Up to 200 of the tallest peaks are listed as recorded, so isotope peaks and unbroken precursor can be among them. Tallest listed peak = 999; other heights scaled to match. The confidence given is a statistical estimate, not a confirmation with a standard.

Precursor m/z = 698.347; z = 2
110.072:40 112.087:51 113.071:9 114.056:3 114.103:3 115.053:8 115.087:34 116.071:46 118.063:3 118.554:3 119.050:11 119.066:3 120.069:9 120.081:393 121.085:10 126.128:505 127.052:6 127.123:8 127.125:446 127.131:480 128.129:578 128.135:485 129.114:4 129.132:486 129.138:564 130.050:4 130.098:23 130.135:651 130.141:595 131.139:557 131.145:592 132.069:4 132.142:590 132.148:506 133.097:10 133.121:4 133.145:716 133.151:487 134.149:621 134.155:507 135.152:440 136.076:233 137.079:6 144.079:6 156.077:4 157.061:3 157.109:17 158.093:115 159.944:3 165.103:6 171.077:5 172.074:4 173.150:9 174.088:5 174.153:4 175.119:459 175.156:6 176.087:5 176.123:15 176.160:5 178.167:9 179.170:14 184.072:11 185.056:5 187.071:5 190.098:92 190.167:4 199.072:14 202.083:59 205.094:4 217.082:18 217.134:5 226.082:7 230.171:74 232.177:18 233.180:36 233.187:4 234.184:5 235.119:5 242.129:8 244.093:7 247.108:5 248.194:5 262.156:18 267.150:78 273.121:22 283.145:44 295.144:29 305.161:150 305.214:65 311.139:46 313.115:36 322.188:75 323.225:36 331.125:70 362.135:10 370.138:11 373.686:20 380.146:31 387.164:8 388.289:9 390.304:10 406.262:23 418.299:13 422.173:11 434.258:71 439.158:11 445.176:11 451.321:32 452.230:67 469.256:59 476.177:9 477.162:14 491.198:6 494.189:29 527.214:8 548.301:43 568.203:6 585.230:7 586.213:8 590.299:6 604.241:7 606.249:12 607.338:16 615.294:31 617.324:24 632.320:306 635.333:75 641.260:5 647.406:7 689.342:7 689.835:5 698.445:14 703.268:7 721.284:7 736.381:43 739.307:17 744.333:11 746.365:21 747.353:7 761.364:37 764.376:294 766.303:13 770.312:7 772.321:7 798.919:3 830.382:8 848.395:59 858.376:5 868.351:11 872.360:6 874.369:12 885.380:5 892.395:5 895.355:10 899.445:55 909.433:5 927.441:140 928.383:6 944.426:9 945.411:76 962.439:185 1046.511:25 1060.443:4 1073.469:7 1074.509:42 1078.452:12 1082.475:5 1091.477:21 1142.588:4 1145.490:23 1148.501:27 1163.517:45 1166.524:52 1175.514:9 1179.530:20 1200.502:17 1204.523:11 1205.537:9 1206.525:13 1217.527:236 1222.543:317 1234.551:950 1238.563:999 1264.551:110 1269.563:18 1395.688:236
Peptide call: [TMTpro]-ENSEYFFR
Posterior probability: 0.99
Could also be: n/a
Monoisotopic mass: 1394.6791 Da | Cleavages seen: 7 of 7 | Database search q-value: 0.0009 | From protein: Titin (TTN, Q8WZ42) | Observed mass: 1394.679 Da
Peak assignments: 133.15 tag reporter, 130.14 tag reporter, 134.15 tag reporter, 130.14 tag reporter, 131.15 tag reporter, 132.14 tag reporter, 128.13 tag reporter, 129.14 tag reporter, 131.14 tag reporter, 134.16 tag reporter, 132.15 tag reporter, 126.13 tag reporter, 133.15 tag reporter, 129.13 tag reporter, 128.14 tag reporter, 127.13 tag reporter, 175.12 y1, 127.13 tag reporter, 135.15 tag reporter, 120.08 F immonium, 632.32 y4, 764.38 b4, 1395.69 p, 136.08 Y immonium, 962.44 y7, 305.16 y2-NH3, 927.44 b5, 158.09 y1-NH3, 267.15 int FF-CO, 945.41 y7-NH3, 635.33 b3, 322.19 y2, 434.26 b1, 331.13 int NSE, 452.23 y3-NH3, 305.21 intact tag, 848.40 y6, 469.26 y3, 202.08 int NS, 899.45 a5, 112.09 R-NH3 immonium, 311.14 int YF, 283.15 int YF-CO, 548.30 b2, 736.38 a4, 1074.51 b6, 761.36 y5, 313.12 int NSE-H2O, 615.29 y4-NH3, 380.15 int SEY, 295.14 int FF, 494.19 int NSEY, 1046.51 a6, 617.32 b3-H2O, 406.26 a1, 746.37 b4-H2O, 217.08 int SE, 157.11 y1-H2O, 607.34 a3, 176.12 y1 M+1, 199.07 int SE-H2O, 184.07 int NS-H2O, 744.33 y5-NH3, 121.09 F immonium M+1, 362.14 int SEY-H2O, 944.43 y7-H2O, 127.12 tag reporter, 830.38 y6-H2O, 527.21 int SEYF, 747.35 b4-NH3, 689.34 p-H2O++, 137.08 Y immonium M+1, 174.09 int NS-CO, 909.43 b5-H2O, 689.84 p-NH3++, 129.11 R immonium

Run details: Species of origin: Homo sapiens. Peptides were produced with trypsin as the protease. MS used: Q Exactive HF-X. Processing: isotope clusters collapsed and converted to charge 1; other peaks left as measured.